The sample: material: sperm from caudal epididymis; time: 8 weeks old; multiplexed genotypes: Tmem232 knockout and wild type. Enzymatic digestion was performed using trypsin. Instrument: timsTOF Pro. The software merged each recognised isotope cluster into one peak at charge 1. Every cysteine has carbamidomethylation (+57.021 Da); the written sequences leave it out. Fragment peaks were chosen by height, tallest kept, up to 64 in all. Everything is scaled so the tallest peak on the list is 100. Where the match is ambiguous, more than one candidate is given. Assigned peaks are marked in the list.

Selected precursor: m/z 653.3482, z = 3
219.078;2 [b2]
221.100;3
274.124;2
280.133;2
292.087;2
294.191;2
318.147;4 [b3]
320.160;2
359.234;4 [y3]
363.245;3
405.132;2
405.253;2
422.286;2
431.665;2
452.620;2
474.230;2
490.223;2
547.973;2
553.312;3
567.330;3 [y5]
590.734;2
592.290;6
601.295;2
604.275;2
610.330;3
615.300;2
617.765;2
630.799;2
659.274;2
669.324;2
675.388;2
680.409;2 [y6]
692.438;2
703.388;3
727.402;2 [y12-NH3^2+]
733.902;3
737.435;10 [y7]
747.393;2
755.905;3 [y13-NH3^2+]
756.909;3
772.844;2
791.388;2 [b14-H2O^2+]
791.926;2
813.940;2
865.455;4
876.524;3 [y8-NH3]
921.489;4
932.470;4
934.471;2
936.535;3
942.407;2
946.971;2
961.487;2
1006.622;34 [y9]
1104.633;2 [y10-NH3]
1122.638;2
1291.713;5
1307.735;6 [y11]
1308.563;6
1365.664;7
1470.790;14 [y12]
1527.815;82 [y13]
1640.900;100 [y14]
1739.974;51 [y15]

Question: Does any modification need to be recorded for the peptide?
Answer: No modification to report.

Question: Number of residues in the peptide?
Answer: 17 residues in total.

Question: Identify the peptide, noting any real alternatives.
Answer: SMVLGYWDIRGLAHAIR, 0.99